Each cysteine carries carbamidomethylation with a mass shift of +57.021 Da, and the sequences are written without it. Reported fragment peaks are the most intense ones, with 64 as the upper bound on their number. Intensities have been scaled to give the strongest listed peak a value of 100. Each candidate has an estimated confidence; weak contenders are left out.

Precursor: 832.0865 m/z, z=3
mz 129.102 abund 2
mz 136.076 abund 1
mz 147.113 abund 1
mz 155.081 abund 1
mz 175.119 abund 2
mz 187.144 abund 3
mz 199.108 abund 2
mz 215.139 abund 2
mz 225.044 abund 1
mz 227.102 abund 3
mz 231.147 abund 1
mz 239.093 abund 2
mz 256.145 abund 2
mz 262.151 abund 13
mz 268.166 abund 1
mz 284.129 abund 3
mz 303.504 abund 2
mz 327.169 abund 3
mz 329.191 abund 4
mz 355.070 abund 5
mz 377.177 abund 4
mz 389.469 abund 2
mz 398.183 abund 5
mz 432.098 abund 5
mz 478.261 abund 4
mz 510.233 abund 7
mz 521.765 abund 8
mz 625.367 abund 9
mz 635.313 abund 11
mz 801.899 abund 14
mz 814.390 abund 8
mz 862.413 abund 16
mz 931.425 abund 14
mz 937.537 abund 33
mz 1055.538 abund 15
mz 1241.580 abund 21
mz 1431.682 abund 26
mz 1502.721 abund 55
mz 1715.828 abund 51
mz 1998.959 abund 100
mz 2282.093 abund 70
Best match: VLGPEPWNVAYPEPSIRPDDSR 90%
Modified residues: none
Molecular formula: C112H168N30O35
Precursor error: +3.5 ppm
Matched intensity: 66%
Bonds covered: 9 of 21
Source protein: glycine--tRNA ligase (CHLRE_10g433000v5, A0A2K3D9Z9)
Location: 135-156
Neutral mass: 2493.238 Da
Order taken from the database: V1-L2, G3-E5, P6-W7, N8-V9, Y11-E13, P14-D19
Peak identities:
Y immonium 136.076
internal GP 155.081
y1 175.119
internal PE-CO 199.108
internal PE 227.102
y2 262.151
internal LGP 268.166
y3 377.177
internal PWN 398.183
b5-H2O 478.261
internal PEPW 510.233
y9++ 521.765
y12 1431.682
y13 1502.721
y15 1715.828
y17 1998.959
y20 2282.093

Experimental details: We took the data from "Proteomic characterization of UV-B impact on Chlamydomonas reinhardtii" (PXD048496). Material from Chlamydomonas reinhardtii was analysed. Experimental condition: material: cells, membrane-enriched pellet; treatment: control (UV-B blocked); time: 16 h; medium: High Salt Medium. Digestion was done with trypsin. Acquired on Q Exactive HF.